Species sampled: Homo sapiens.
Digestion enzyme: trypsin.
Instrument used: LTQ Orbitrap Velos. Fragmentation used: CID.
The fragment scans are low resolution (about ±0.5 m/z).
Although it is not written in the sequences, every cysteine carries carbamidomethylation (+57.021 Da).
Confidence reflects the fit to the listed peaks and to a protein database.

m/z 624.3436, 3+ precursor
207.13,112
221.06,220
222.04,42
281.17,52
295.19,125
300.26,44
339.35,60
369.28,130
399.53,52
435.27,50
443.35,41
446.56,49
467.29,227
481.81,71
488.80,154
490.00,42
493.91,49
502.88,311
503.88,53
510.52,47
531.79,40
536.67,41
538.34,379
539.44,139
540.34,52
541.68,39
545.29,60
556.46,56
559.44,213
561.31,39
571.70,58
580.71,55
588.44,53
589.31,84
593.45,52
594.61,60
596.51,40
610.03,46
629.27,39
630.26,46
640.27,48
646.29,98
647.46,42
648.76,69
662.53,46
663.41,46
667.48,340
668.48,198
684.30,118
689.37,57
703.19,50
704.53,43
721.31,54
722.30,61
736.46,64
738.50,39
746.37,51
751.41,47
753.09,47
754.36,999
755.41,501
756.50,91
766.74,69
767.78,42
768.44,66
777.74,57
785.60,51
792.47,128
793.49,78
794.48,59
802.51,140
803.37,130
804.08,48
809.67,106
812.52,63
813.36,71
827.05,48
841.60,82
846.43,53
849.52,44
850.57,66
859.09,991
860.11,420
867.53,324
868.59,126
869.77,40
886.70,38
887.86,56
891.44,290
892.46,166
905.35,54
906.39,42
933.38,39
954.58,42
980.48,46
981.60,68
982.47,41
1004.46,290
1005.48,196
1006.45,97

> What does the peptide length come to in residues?
Number of residues: 16.

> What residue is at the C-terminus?
Lysine (K).

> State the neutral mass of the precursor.
(m/z − 1.00728) × 3 = 1870.009 Da.

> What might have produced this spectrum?
- YK[Label:13C(6)15N(2)]EEYAVLISEAQAIK[Label:13C(6)15N(2)], probability 0.99

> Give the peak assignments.
754.36 is y7, 859.09 is b15^2, 755.41 is y7+i, 538.34 is y5, 667.48 is y6 or b11^2, 867.53 is y8, 502.88 is b8^2, 1004.46 is b8, 891.44 is b7, 467.29 is y4, 559.44 is b9^2, 1005.48 is b8+i, 892.46 is b7+i, 802.51 is b14^2, 539.44 is y5+i, 792.47 is b6, 868.59 is y8+i, 793.49 is b6+i, 736.46 is y7-18, 721.31 is b5, 300.26 is b2

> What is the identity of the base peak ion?
The signal at m/z 754.36 corresponds to y7, namely the last 7 residues (SEAQAIK), charge 1+.

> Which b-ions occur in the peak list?
b2, b5, b6, b7, b8, b9, b14 and b15.

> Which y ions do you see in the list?
y4, y5, y7 and y8.

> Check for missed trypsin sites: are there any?
Zero.